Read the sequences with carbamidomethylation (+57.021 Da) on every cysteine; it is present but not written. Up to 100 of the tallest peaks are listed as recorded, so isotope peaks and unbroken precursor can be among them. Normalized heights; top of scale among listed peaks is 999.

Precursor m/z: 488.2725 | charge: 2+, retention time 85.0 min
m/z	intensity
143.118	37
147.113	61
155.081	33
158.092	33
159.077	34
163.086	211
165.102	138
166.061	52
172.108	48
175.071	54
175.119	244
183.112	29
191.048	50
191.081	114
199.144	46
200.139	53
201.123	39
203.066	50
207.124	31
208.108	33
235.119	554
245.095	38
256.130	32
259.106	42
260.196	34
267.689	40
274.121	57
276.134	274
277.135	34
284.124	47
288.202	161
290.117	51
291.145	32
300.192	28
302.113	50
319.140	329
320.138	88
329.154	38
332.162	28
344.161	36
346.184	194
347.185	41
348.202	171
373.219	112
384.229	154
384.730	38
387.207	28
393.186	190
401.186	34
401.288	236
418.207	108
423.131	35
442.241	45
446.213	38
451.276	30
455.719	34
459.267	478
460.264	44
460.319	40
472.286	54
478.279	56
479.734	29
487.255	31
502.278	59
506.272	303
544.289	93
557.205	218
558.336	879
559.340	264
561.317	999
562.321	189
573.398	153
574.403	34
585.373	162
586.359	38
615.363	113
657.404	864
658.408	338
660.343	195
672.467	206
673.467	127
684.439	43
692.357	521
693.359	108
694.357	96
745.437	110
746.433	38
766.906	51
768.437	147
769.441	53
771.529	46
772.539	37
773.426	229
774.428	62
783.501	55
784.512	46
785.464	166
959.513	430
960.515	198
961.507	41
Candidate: [Carbamyl]-FQVVINGR
Certainty: very strong
PTMs: carbamylation on the N-terminus | Formula: C43H70N14O12 | Explained intensity: 35% | Precursor neutral mass: 974.530 Da | Order not fixed by the main ion series: N6-G7
Assignments: y5 (558.336), y6 (657.404), y4 (459.267), y6 M+1 (658.408), b2 (319.140), y5 M+1 (559.340), y1 (175.119), a1 (163.086), y3 (346.184), y7 (785.464), y7-NH3 (768.437), b1 (191.081), b3 (418.207), y7-NH3 M+1 (769.441), b2-NH3 (302.113), y4-NH3 (442.241), y3 M+1 (347.185), y3-NH3 (329.154), b3-NH3 (401.186), y1-NH3 (158.092), a2 (291.145)

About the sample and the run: Sample from Homo sapiens. Sample conditions: strain: NB4; material: cells; medium: RPMI-1640; method: label-free nanoLC-MS/MS, Q Exactive, Top10 HCD. Digest: trypsin. Fragmentation used: HCD.